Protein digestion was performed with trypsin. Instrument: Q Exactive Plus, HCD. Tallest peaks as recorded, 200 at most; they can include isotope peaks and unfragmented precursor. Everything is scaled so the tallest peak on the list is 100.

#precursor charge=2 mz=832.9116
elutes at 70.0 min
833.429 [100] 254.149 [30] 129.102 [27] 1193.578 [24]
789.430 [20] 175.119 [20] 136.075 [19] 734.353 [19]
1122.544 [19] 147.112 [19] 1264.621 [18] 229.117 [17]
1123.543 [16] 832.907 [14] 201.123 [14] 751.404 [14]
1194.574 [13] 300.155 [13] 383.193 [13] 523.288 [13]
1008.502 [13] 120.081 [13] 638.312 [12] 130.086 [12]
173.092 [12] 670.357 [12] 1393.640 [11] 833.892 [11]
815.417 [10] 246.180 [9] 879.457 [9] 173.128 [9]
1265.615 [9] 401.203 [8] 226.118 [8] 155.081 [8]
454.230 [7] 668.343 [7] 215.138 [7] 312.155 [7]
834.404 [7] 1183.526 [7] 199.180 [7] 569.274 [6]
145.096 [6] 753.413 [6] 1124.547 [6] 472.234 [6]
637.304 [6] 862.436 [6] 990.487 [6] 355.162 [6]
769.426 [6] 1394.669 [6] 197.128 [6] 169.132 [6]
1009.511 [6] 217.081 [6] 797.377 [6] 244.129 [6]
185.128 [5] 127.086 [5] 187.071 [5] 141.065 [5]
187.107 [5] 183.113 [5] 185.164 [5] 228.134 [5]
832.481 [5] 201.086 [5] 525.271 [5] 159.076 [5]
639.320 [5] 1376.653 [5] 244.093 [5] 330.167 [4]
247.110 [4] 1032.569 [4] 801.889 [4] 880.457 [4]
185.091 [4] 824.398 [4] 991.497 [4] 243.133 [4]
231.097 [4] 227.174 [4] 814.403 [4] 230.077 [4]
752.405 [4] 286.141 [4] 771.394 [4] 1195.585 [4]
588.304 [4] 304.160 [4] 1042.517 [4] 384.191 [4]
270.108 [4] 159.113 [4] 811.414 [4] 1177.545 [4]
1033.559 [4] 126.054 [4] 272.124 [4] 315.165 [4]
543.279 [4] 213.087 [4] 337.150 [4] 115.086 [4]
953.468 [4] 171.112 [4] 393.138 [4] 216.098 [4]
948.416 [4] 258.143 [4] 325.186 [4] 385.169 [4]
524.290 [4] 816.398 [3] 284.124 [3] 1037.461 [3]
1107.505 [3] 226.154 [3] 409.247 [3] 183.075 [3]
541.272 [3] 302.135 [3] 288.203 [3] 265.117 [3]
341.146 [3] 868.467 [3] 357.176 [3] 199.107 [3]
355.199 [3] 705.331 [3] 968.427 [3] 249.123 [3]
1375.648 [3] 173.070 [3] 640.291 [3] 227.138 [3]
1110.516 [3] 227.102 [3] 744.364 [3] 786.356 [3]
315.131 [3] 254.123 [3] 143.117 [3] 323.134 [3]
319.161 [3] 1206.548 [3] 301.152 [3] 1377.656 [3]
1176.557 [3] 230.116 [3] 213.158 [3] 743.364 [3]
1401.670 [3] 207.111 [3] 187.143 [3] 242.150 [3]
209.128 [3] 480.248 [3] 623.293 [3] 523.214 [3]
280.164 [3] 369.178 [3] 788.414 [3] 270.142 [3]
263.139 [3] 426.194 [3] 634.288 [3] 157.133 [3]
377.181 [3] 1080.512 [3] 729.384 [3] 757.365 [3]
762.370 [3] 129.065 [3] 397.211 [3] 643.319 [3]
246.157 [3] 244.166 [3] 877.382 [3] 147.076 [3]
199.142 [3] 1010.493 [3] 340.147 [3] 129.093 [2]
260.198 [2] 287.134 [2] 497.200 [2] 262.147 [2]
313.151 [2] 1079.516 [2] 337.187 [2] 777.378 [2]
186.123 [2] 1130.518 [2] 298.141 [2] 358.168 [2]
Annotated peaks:
| m/z | ion |
|---|---|
| 147.112 | y1 +K |
| 246.180 | y2 +V |
| 409.247 | y3 +Y |
| 523.288 | y4 +N |
| 638.312 | y5 +D |
| 751.404 | y6 +L |
| 879.457 | y7 +Q |
| 1008.502 | y8 +E |
| 1122.544 | y9 +N |
| 1193.578 | y10 +A |
| 1264.621 | y11 +A |
| 1393.640 | y12 +E |
| 797.377 | y14 2+ +TV |
| 173.092 | b2 +AT |
| 401.203 | b4 +VE |
| 472.234 | b5 +A |
| 543.279 | b6 +A |
| 786.356 | b8 +NE |
| 129.102 | y1-H2O |
| 130.086 | y1-NH3 |
| 862.436 | y7-NH3 |
| 990.487 | y8-H2O |
| 1176.557 | y10-NH3 |
| 1375.648 | y12-H2O |
| 1376.653 | y12-NH3 |
| 155.081 | b2-H2O |
| 254.149 | b3-H2O |
| 383.193 | b4-H2O |
| 454.230 | b5-H2O |
| 525.271 | b6-H2O |
| 640.291 | b7-NH3 |
| 1010.493 | b10-NH3 |
| 145.096 | a2 |
| 244.166 | a3 |
| 824.398 | prec-NH3 2+ |
| 832.907 | prec 2+ |
| 173.128 | int(TV-CO) |
| 183.075 | int(EA-H2O) |
| 183.113 | int(TV-H2O) |
| 201.086 | int(EA) |
| 201.123 | int(TV) |
| 216.098 | int(NE-CO) |
| 229.117 | int(VE) |
| 230.077 | int(DN) |
| 242.150 | int(QL) |
| 244.093 | int(NE) |
| 263.139 | int(YV) |
| 272.124 | int(EAA) |
| 300.155 | int(VEA) |
| 312.155 | int(TVE-H2O) |
| 315.131 | int(ANE) |
| 330.167 | int(TVE) |
| 357.176 | int(QLD) |
| 377.181 | int(NYV) |
| 393.138 | int(DNY) |
| 136.075 | imm Y |
| 524.290 | y4 13C |
| 639.320 | y5 13C |
| 752.405 | y6 13C |
| 880.457 | y7 13C |
| 991.497 | y8-H2O 13C |
| 1009.511 | y8 13C |
| 1123.543 | y9 13C |
| 1124.547 | y9 13C2 |
| 1194.574 | y10 13C |
| 1195.585 | y10 13C2 |
| 1265.615 | y11 13C |
| 1377.656 | y12-NH3 13C |
Possible peptides:
#1 ATVEAANEQLDNYVK 99%
Modified residues: none
Chemical formula: C71H113N19O27
Monoisotopic mass: 1663.8053 Da
Precursor mass error: +2.0 ppm
Matched intensity: 46%
Bond coverage: 14 of 14
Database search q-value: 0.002
Measured neutral mass: 1663.809 Da
Termini: one end was not made by the enzyme